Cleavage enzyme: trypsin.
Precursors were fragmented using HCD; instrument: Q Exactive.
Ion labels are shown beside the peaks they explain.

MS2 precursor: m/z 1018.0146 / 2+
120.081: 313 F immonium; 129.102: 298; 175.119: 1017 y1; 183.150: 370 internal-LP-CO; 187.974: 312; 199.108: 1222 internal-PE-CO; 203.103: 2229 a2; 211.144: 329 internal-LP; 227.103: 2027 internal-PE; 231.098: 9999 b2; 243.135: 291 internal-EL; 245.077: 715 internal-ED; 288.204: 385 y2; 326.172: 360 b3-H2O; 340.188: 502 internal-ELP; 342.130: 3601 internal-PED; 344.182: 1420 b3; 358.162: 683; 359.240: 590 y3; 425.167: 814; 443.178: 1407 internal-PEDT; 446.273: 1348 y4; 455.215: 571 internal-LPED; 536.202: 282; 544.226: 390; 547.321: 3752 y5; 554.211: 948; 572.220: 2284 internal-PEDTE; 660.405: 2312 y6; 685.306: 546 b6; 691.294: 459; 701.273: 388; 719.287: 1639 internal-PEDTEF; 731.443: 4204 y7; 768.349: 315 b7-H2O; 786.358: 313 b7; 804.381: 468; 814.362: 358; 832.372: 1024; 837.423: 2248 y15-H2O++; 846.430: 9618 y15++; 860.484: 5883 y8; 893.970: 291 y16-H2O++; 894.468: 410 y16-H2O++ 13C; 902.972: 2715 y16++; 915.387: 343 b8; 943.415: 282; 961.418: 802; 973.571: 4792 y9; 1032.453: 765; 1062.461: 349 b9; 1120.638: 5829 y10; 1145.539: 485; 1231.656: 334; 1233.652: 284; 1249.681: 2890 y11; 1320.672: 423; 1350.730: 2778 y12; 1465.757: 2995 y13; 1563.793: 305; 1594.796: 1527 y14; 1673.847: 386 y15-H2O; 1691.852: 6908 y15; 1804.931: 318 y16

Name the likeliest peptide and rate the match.
TELPEDTEFLEAITSALR
Probability correct: 99%

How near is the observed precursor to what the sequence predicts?
The m/z should be 1018.0151 in theory, so the error is -0.5 ppm.

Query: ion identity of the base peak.
That peak, m/z 231.098, is b2: the first 2 residues (TE), charge 1+.

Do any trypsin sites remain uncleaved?
The peptide contains none.

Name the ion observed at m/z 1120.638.
The ion observed at m/z 1120.638 is y10. It represents the last 10 residues (FLEAITSALR), charge 1+.